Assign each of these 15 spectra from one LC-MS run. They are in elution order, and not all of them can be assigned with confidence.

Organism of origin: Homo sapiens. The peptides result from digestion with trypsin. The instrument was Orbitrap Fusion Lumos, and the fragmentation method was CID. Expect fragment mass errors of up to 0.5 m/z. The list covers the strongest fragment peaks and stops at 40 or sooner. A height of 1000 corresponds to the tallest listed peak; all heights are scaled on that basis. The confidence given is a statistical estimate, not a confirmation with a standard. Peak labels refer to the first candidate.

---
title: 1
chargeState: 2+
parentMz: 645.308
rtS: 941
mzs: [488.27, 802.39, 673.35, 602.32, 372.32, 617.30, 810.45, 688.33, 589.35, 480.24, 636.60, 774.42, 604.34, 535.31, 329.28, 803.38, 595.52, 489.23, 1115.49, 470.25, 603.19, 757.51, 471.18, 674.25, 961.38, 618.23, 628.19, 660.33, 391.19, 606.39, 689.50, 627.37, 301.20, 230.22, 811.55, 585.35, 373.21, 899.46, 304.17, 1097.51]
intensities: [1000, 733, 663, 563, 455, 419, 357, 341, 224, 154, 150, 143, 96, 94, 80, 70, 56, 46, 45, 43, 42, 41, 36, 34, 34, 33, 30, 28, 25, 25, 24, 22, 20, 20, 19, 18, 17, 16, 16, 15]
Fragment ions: 304.17: y2 +ER, 391.19: y3 +S, 488.27: y4 +P, 602.32: y5 +N, 673.35: y6 +A, 810.45: y7 +H, 961.38: y8 +C(+47.98), 329.28: b1 +(+229.16)-V, 480.24: b2 +C(+47.98), 617.30: b3 +H, 688.33: b4 +A, 802.39: b5 +N, 899.46: b6 +P, 1115.49: b8 +SE, 470.25: y4-H2O, 1097.51: b8-H2O, 301.20: a1, 589.35: a3, 660.33: a4, 774.42: a5, 636.60: parent-H2O²⁺, 489.23: y4 iso1, 603.19: y5 iso1, 618.23: b3 iso1, 674.25: y6 iso1, 689.50: b4 iso1, 803.38: b5 iso1, 811.55: y7 iso1
Putative IDs:
- (+229.16)-VC(+47.98)HANPSER	0.90
Formula: C48[13C]4H85N16[15N]O19S | Calculated mass: 1288.6033 Da | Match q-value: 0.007 | Species: Homo sapiens | Stretches of unproven order: none

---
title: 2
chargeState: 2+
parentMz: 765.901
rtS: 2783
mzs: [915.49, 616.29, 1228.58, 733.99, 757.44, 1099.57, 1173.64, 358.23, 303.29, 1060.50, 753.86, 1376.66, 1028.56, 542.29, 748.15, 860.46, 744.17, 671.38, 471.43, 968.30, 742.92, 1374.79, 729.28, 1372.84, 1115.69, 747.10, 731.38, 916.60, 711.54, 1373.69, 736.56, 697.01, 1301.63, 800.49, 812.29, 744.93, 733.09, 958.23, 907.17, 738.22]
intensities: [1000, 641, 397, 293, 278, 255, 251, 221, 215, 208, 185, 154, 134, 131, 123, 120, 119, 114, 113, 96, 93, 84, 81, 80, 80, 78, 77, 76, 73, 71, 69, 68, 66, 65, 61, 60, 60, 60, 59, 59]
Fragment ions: 303.29: y2 +QR, 616.29: y5 +LAQ(+0.98), 731.38: y6 +D, 860.46: y7 +E, 1060.50: y9 +AE, 1173.64: y10 +L, 358.23: b1 +(+229.16)-Q, 471.43: b2 +L, 542.29: b3 +A, 671.38: b4 +E, 800.49: b5 +E, 915.49: b6 +D, 1028.56: b7 +L, 1099.57: b8 +A, 1228.58: b9 +Q(+0.98), 916.60: b6 iso1
Putative IDs:
- (+229.16)-QLAEEDLAQ(+0.98)QR	0.95
- (+229.16)-QLAEEDLAQQ(+0.98)R	0.05
The site of the modification is ambiguous.
Formula: C61[13C]4H108N17[15N]O24 | Calculated mass: 1529.7888 Da | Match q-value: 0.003 | Species: Homo sapiens | Stretches of unproven order: Q10-R11

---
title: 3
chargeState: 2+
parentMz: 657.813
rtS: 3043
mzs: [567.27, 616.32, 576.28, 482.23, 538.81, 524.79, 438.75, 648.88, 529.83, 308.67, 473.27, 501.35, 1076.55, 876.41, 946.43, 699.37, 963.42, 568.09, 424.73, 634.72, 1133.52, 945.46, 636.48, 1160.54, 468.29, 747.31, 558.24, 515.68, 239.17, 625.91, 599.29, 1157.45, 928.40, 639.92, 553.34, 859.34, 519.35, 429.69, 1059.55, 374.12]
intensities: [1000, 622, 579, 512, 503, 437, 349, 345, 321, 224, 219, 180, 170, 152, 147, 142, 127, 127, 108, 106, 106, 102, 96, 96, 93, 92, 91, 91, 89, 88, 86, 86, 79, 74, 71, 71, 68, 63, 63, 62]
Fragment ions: 239.17: y2 +GY, 699.37: y6, 501.35: b2 +(+229.16)-RD, 616.32: b3 +D, 747.31: b4 +M, 374.12: b4²⁺, 876.41: b5 +E, 438.75: b5²⁺, 963.42: b6 +S, 482.23: b6²⁺, 1076.55: b7 +L, 538.81: b7²⁺, 1133.52: b8 +G, 567.27: b8²⁺, 599.29: b3-NH3, 859.34: b5-NH3, 429.69: b5-H2O²⁺, 945.46: b6-H2O, 946.43: b6-NH3, 1059.55: b7-NH3, 473.27: a2, 648.88: parent-H2O²⁺
Putative IDs:
- (+229.16)-RDDMESLGY	0.99
Formula: C52[13C]4H88N13[15N]O20S | Calculated mass: 1313.6125 Da | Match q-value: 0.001 | Specificity: one end was not made by the enzyme | Stretches of unproven order: R1-D2

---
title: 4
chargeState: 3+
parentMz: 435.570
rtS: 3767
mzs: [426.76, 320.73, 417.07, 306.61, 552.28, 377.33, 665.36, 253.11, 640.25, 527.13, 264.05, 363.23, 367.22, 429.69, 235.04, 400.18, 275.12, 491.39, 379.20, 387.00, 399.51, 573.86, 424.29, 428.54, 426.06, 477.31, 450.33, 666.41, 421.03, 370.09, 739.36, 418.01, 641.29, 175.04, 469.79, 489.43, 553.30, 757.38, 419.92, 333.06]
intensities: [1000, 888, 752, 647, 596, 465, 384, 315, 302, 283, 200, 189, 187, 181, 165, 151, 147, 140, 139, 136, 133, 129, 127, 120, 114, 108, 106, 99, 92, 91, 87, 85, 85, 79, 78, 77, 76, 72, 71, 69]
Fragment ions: 253.11: y2 +PH, 552.28: y5 +DIA, 665.36: y6 +L, 333.06: y6²⁺, 469.79: y8²⁺ +C(+57.02)L, 367.22: b1 +(+229.16)-H, 264.05: b2²⁺ +C(+57.02), 640.25: b3 +L, 320.73: b3²⁺, 377.33: b4²⁺ +L, 491.39: b6²⁺ +DI, 235.04: y2-H2O, 527.13: b7²⁺ or b2, 429.69: parent-H2O³⁺, 553.30: y5 iso1, 641.29: b3 iso1, 666.41: y6 iso1
Putative IDs:
- (+229.16)-HC(+57.02)LLDIAPH	0.98
Formula: C55[13C]4H94N15[15N]O15S | Calculated mass: 1303.6910 Da | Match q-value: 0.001 | Species: Homo sapiens | Specificity: one end was not made by the enzyme | Stretches of unproven order: D5-I6, P8-H9

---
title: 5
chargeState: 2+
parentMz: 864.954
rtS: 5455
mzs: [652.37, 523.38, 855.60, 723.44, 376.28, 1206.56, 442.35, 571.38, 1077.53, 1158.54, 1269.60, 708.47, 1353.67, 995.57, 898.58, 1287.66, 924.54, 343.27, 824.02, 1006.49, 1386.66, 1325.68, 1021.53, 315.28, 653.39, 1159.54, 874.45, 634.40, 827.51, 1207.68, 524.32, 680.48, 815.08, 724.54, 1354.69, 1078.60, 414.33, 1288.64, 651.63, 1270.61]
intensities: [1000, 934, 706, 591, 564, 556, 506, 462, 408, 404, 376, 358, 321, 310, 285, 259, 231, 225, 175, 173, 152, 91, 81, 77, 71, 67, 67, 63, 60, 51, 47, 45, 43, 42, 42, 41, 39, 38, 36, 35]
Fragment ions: 376.28: y1 +K(+229.16), 523.38: y2 +F, 652.37: y3 +E, 723.44: y4 +A, 874.45: y5 +C(+47.98), 1021.53: y6 +F, 1158.54: y7 +H, 1287.66: y8 +E, 1386.66: y9 +V, 343.27: b1 +(+229.16)-L, 442.35: b2 +V, 571.38: b3 +E, 708.47: b4 +H, 855.60: b5 +F, 1006.49: b6 +C(+47.98), 1077.53: b7 +A, 1206.56: b8 +E, 1353.67: b9 +F, 634.40: y3-H2O, 315.28: a1, 414.33: a2, 680.48: a4, 827.51: a5, 1325.68: a9, 524.32: y2 iso1, 653.39: y3 iso1, 724.54: y4 iso1, 1078.60: b7 iso1, 1159.54: y7 iso1, 1207.68: b8 iso1, 1288.64: y8 iso1, 1354.69: b9 iso1
Putative IDs:
- (+229.16)-LVEHFC(+47.98)AEFK(+229.16)	0.90
Formula: C73[13C]8H123N15[15N]2O22S | Calculated mass: 1727.8958 Da | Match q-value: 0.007 | Species: Homo sapiens | Stretches of unproven order: none

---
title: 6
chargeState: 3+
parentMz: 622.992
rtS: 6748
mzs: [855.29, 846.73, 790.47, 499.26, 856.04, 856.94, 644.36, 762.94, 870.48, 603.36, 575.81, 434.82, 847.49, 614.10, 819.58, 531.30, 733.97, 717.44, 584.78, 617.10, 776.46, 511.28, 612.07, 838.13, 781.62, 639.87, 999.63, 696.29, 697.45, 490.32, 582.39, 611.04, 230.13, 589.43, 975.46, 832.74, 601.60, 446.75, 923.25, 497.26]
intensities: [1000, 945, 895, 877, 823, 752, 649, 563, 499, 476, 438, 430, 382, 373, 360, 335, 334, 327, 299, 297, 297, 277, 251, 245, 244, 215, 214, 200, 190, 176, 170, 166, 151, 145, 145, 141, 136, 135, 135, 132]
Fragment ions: 230.13: y4²⁺, 589.43: y5 +M, 717.44: y6 +Q, 499.26: y8²⁺ +E(+21.98)E, 762.94: y13²⁺, 531.30: b3 +(+229.16)-IMG, 644.36: b4 +I, 870.48: b6 +PE, 511.28: b7²⁺ +E(+21.98), 575.81: b8²⁺ +E, 639.87: b9²⁺ +Q, 733.97: b11²⁺ +MG, 790.47: b12²⁺ +L, 846.73: b13²⁺ +L, 490.32: y8-H2O²⁺, 696.29: b10-H2O²⁺, 781.62: b12-H2O²⁺, 838.13: b13-H2O²⁺, 617.10: parent-H2O³⁺
Putative IDs:
- (+229.16)-IMGIPEEEQMGLLR and a sodium ion in place of a proton (+21.982 Da), position not fixed by the fragments	0.90
Species: Homo sapiens

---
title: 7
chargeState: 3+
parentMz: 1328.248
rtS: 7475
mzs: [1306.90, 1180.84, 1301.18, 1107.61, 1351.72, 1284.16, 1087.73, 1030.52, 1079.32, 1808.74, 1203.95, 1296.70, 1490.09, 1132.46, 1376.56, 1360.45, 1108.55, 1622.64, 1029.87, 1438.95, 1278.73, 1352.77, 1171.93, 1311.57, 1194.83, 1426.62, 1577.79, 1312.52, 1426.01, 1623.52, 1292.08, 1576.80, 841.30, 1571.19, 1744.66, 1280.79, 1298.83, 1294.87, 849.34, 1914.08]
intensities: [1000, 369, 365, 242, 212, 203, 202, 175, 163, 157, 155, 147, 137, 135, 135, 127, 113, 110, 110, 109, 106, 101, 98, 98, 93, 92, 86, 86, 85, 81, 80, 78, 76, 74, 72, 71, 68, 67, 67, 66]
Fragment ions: 841.30: y6, 1132.46: y8 +QY, 1360.45: y10 +EV, 1622.64: y12 +FD, 1808.74: y14 +AD, 1203.95: y19²⁺, 1107.61: b7, 1351.72: b9 +PF, 1576.80: b11 +PQ, 1029.87: b15²⁺, 1087.73: b16²⁺ +D, 1180.84: b18²⁺ +AD, 1311.57: b20²⁺ +FD, 1376.56: b21²⁺ +E, 1426.01: b22²⁺ +V, 1490.09: b23²⁺ +Q, 1571.19: b24²⁺ +Y, 1306.90: y21-H2O²⁺, 1108.55: b7 iso1, 1352.77: b9 iso1, 1577.79: b11 iso1, 1623.52: y12 iso1
Putative IDs:
- (+229.16)-LEITNC(+57.02)FPFPQHTEDDADFDEVQYQMEM(+15.99)MR with an M+1 precursor	0.30
- (+229.16)-LEITNC(+57.02)FPFPQHTEDDADFDEVQYQMEMM(+15.99)R with an M+1 precursor	0.30
- (+229.16)-LEITNC(+57.02)FPFPQHTEDDADFDEVQYQM(+15.99)EMMR with an M+1 precursor	0.25
The site of the modification is ambiguous.
Species: Homo sapiens

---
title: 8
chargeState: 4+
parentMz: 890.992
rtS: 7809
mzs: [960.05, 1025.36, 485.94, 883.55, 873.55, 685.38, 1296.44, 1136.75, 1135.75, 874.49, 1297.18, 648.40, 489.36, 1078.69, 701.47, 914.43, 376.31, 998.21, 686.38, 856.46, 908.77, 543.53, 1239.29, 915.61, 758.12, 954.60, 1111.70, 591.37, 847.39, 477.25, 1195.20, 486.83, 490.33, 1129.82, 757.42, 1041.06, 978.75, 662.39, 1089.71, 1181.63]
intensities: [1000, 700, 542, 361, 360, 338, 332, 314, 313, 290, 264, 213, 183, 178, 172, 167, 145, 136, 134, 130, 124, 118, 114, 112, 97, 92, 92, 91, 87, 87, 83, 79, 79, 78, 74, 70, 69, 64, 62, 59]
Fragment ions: 376.31: y1 +K(+229.16), 489.36: y2 +I, 701.47: y4 +PD, 485.94: y6²⁺ +IR, 543.53: y7²⁺ +D, 908.77: y13²⁺, 883.55: y18³⁺, 998.21: y22³⁺, 685.38: b4, 914.43: b7 +GGD, 757.42: b10²⁺ +K(+229.16)LE, 873.55: b12²⁺ +TM, 978.75: b14²⁺ +PL, 1181.63: b17²⁺ +YLE, 1296.44: b19²⁺ +DD, 1136.75: y17-H2O²⁺, 490.33: y2 iso1, 686.38: b4 iso1, 915.61: b7 iso1
Putative IDs:
- (+229.16)-VLQN(+0.98)GGDK(+229.16)LETMPLYLEDDIRPDIK(+229.16)	0.90
Formula: C150[13C]12H265N34[15N]3O49S | Calculated mass: 3559.9416 Da | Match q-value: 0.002 | Species: Homo sapiens | Stretches of unproven order: V1-Q3, G5-D7, K8-E10, T11-M12, P13-L14, Y15-E17, I20-R21, P22-D23

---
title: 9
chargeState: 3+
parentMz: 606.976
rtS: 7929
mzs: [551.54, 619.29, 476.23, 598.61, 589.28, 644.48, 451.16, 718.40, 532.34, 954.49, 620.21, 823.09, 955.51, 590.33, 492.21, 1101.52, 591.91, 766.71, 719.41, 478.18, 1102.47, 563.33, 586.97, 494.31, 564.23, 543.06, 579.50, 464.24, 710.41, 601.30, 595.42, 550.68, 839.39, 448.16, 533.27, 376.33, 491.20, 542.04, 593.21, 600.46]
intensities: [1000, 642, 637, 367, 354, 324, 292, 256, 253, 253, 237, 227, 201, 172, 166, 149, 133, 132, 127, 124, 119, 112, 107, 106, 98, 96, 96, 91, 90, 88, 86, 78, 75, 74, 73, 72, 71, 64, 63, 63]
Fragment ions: 532.34: y4, 619.29: y5 +S, 718.40: y6 +V, 491.20: y8²⁺ +DF, 464.24: b2 +(+229.16)-SF, 563.33: b3 +V, 710.41: b4 +F, 839.39: b5 +E, 954.49: b6 +D, 478.18: b6²⁺, 1101.52: b7 +F, 551.54: b7²⁺, 644.48: b9²⁺ +VS, 766.71: b11²⁺ +DE, 823.09: b12²⁺ +L, 591.91: b8-H2O²⁺, 533.27: y4 iso1, 620.21: y5 iso1, 719.41: y6 iso1, 1102.47: b7 iso1
Putative IDs:
- (+229.16)-SFVFEDFVSDELR	0.99
Formula: C81[13C]4H124N17[15N]O26 | Calculated mass: 1817.9039 Da | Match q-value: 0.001 | Species: Homo sapiens | Specificity: one end was not made by the enzyme | Stretches of unproven order: S1-F2, D10-E11

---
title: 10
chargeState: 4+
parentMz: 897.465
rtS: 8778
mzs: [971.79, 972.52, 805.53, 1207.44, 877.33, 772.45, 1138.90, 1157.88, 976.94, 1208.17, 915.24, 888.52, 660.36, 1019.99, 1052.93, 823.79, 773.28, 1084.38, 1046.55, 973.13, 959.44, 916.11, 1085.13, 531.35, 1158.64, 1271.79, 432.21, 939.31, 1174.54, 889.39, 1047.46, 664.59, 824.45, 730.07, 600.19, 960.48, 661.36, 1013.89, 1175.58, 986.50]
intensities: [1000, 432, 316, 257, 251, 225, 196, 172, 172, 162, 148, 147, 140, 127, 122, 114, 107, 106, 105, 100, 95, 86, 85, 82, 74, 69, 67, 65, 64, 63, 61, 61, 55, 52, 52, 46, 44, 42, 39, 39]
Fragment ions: 432.21: y3 +QER, 531.35: y4 +V, 660.36: y5 +E, 888.52: y7 +DL, 959.44: y8 +A, 1046.55: y9 +S, 1174.54: y10 +Q, 915.24: b15²⁺, 971.79: b16²⁺ +L, 1019.99: b17²⁺ +P, 1084.38: b18²⁺ +Q, 1157.88: b19²⁺ +F, 1207.44: b20²⁺ +V, 661.36: y5 iso1, 889.39: y7 iso1, 960.48: y8 iso1, 1047.46: y9 iso1, 1175.58: y10 iso1
Putative IDs:
- (+229.16)-EAEGAQAVTQLMVDRLPQFVQSADLEVQER	0.90
Formula: C151[13C]4H253N42[15N]O52S | Calculated mass: 3585.8300 Da | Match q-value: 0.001 | Species: Homo sapiens | Specificity: one end was not made by the enzyme | Stretches of unproven order: E1-R15, D24-L25, Q28-R30

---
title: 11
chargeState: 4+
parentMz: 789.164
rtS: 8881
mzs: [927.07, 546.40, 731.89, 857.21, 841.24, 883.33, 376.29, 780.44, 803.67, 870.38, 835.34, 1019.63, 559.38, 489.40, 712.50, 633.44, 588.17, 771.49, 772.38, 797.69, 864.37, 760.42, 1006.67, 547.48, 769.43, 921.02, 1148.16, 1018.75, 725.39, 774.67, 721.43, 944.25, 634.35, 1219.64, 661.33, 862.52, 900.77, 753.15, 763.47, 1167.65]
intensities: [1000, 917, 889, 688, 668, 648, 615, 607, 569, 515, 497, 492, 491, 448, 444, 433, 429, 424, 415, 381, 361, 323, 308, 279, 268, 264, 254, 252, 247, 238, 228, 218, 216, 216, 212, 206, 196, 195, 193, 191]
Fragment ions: 376.29: y1 +K(+229.16), 489.40: y2 +L, 546.40: y3 +G, 633.44: y4 +S, 857.21: y15²⁺, 900.77: y16²⁺ +S, 944.25: y17²⁺ +S, 760.42: b5, 721.43: b12²⁺, 862.52: b15²⁺ +PNA, 1148.16: b21²⁺, 547.48: y3 iso1, 634.35: y4 iso1
Putative IDs:
- (+229.16)-GTQLMN(+0.98)GTSM(+15.99)SSPNAC(+57.02)GGIALILSGLK(+229.16)	0.60
- (+229.16)-GTQLM(+15.99)N(+0.98)GTSMSSPNAC(+57.02)GGIALILSGLK(+229.16)	0.15
The site of the modification is ambiguous.

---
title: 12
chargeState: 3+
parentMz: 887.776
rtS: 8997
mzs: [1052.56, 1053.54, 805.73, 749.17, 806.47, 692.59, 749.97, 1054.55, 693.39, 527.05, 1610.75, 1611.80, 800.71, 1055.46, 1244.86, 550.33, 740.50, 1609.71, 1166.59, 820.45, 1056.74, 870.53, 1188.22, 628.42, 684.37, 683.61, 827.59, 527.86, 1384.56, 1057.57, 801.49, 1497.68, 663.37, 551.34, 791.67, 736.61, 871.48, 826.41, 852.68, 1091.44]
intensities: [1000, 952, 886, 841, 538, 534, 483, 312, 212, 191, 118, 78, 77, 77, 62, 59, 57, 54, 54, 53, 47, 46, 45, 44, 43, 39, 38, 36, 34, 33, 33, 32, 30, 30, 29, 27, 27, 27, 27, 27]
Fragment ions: 550.33: y4, 663.37: y5 +L, 826.41: y6 +Y, 1052.56: y8 +PE, 527.05: y8²⁺, 736.61: b4, 692.59: b9²⁺, 749.17: b10²⁺ +L, 1609.71: b11 +I, 805.73: b11²⁺, 1056.74: b15²⁺
Putative IDs:
- (+229.16)-VFIM(+15.99)DNC(+57.02)EELIPEYLN(+0.98)FIR	0.85
Formula: C118[13C]4H186N25[15N]O36S2 | Calculated mass: 2660.3069 Da | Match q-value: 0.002 | Species: Homo sapiens | Stretches of unproven order: V1-M4, D5-E9, P12-E13, N16-R19

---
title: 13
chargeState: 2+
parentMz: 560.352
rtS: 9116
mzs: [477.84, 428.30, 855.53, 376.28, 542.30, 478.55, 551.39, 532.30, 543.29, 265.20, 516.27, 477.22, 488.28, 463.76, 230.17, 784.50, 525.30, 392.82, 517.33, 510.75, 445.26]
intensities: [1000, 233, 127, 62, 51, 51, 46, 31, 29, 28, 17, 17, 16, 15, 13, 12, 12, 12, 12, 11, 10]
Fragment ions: 265.20: y2 +VF, 784.50: b6, 855.53: b7 +A, 551.39: parent-H2O²⁺
Putative IDs:
- (+229.16)-VLGTLAAVF	0.80

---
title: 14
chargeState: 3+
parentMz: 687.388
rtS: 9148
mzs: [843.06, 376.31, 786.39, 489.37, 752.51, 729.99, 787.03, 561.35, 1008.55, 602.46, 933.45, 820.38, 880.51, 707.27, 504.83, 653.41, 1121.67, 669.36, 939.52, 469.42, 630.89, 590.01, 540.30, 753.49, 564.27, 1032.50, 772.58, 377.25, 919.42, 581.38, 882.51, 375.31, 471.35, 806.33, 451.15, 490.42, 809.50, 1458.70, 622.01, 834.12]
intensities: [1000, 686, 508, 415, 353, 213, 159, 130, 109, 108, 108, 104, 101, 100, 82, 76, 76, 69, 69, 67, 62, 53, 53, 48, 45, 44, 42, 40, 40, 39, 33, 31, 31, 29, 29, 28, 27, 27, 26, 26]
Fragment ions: 376.31: y1 +K(+229.16), 489.37: y2 +L, 602.46: y3 +L, 882.51: y5 +C(+47.98)E, 939.52: y6 +G, 540.30: b2 +(+229.16)-YF, 653.41: b3 +L, 752.51: b4 +V, 809.50: b5 +G, 880.51: b6 +A, 469.42: b7²⁺ +G, 1008.55: b8 +A, 504.83: b8²⁺, 1121.67: b9 +I, 561.35: b9²⁺, 590.01: b10²⁺ +G, 1458.70: b12 +C(+47.98)E, 729.99: b12²⁺, 786.39: b13²⁺ +L, 843.06: b14²⁺ +L, 471.35: y2-H2O, 834.12: b14-H2O²⁺, 377.25: y1 iso1, 490.42: y2 iso1, 753.49: b4 iso1
Putative IDs:
- (+229.16)-YFLVGAGAIGC(+47.98)ELLK(+229.16)	0.85
Formula: C89[13C]8H156N18[15N]2O26S | Calculated mass: 2059.1429 Da | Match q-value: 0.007 | Species: Homo sapiens | Stretches of unproven order: Y1-F2, C11-E12

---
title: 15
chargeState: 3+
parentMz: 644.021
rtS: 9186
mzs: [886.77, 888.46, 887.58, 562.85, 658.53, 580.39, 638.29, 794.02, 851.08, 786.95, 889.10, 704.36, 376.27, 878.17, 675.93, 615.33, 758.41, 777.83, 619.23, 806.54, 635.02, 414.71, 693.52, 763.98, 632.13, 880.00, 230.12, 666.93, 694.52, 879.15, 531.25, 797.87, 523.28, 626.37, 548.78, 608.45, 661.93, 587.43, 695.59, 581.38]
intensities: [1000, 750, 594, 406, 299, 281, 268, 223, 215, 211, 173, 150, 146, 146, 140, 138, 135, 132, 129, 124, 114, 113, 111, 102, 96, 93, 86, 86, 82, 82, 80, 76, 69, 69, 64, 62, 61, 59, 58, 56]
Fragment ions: 376.27: y1 +K(+229.16), 523.28: y2 +F, 580.39: y3 +G, 693.52: y4 +L, 806.54: y5 +I, 658.53: y9²⁺, 758.41: y11²⁺ +AE, 794.02: y12²⁺ +A, 615.33: b4, 562.85: b8²⁺, 619.23: b9²⁺ +I, 675.93: b10²⁺ +L, 704.36: b11²⁺ +G, 777.83: b12²⁺ +F, 666.93: b10-H2O²⁺, 587.43: a4, 638.29: parent-H2O³⁺, 581.38: y3 iso1
Putative IDs:
- (+229.16)-NAAENMLEILGFK(+229.16) + a sodium ion in place of a proton (+21.982 Da) (site open)	0.90
Species: Homo sapiens